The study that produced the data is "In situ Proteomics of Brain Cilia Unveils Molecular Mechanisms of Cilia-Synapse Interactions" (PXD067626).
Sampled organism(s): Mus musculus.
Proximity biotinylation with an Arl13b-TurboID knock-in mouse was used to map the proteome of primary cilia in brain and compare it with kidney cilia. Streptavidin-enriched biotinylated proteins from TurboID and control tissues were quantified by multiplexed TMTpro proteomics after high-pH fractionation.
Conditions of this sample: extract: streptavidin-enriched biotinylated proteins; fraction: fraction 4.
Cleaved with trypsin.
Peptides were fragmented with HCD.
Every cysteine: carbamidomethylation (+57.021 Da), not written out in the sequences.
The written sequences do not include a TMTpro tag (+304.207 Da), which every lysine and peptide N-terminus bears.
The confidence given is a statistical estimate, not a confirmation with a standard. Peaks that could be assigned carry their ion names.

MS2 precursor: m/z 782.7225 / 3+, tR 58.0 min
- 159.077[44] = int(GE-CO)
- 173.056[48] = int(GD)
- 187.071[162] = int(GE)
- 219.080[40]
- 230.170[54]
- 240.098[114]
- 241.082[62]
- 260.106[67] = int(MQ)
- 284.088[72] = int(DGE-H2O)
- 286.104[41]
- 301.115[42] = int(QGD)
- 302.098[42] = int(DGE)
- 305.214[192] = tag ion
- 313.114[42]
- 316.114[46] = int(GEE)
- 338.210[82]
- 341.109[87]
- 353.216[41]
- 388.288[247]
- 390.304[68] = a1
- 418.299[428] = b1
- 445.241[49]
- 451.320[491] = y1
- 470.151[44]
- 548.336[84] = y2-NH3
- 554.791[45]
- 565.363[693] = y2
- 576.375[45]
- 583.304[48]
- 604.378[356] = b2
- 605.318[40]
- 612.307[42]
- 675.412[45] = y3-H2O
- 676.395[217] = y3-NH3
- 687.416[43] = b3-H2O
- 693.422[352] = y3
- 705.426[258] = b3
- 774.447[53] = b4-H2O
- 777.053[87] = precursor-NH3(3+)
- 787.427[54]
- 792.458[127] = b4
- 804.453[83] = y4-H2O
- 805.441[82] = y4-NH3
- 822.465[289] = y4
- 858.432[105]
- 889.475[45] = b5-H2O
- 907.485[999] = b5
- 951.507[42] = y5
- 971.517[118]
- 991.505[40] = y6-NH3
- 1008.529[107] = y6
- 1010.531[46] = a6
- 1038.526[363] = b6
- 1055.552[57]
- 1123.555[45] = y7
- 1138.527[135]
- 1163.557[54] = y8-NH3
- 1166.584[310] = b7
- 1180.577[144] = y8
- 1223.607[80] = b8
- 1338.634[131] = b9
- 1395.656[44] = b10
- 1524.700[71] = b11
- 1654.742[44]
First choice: LWTSDMQGDGEEQNK [99%]
Modifications: only the fixed ones
Formula: C87[13C]14H158N22[15N]4O35S
Mass error: +0.1 ppm
Intensity explained: 81%
Backbone bonds with an ion: 14 of 14
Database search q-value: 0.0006
Residues the ladder does not order: none